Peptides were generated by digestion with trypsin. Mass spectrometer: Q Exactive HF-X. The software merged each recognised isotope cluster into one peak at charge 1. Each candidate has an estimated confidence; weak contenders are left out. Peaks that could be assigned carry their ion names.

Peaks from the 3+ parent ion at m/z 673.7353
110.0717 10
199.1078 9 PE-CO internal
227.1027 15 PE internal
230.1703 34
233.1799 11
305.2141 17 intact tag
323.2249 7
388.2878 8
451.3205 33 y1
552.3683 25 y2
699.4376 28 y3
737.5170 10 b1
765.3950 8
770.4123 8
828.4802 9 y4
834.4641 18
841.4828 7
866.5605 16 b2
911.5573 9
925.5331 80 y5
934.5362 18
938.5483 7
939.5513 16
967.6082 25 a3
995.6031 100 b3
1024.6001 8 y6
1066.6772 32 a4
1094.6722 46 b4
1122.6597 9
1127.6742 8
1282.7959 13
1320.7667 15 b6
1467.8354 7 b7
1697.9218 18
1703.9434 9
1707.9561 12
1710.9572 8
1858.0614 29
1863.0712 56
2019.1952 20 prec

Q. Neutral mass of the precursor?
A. 2018.184 Da, found by subtracting 1.00728 from the m/z and multiplying the difference by 3.

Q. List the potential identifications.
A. (+304.21)-K(+304.21)EEVPEFTK(+304.21)
Estimated confidence: 0.99